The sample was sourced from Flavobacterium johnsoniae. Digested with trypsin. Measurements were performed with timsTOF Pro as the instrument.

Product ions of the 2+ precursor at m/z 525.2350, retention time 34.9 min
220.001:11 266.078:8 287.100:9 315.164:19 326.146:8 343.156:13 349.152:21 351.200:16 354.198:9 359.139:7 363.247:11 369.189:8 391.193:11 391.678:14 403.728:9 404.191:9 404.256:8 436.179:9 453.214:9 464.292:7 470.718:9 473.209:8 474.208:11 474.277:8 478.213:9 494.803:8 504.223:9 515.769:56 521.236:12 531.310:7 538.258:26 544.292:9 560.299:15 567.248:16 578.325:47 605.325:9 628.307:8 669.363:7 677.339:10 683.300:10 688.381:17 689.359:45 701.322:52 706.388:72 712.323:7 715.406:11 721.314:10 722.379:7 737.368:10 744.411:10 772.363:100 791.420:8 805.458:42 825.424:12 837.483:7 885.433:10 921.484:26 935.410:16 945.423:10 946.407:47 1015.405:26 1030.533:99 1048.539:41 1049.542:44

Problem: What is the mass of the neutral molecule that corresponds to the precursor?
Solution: 1048.455 Da, which is the difference m/z − 1.00728 multiplied by 2.

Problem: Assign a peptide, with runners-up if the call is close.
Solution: NYAYFTDR
Match probability: 99%

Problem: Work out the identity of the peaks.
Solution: [(391.193, "y3+"), (538.258, "y4+"), (701.322, "y5+"), (772.363, "y6+"), (935.410, "y7+"), (349.152, "b3+"), (521.236, "y4-NH3+")]
Likely interfering peptide: QDVQNLGFK (2+), giving y3+ 351.200, y5+ 578.325, y6+ 706.388, y7+ 805.458